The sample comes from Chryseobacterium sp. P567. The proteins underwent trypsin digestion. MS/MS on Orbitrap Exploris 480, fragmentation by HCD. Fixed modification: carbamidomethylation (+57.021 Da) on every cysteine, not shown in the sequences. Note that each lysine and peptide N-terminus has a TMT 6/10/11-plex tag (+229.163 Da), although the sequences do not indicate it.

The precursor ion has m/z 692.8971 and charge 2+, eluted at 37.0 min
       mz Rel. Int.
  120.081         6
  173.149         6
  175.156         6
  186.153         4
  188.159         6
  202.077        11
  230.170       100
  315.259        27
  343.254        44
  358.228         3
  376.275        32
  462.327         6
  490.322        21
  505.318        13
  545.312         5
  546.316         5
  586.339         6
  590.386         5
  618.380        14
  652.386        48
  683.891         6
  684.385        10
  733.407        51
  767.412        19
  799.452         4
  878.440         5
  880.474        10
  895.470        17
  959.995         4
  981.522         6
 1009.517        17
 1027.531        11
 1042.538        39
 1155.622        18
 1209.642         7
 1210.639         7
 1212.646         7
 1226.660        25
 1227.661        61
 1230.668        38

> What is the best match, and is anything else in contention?
1. LFQDFEK - 0.99

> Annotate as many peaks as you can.
230.170 (cleaved tag), 733.407 (b4), 652.386 (y3), 343.254 (b1), 1042.538 (y6), 376.275 (y1), 315.259 (a1), 490.322 (b2), 767.412 (y4), 1009.517 (b6), 895.470 (y5), 618.380 (b3), 505.318 (y2), 880.474 (b5), 684.385 (precursor-NH3²⁺), 462.327 (a2), 120.081 (F immonium), 683.891 (precursor-H2O²⁺), 981.522 (a6), 878.440 (y5-NH3), 590.386 (a3)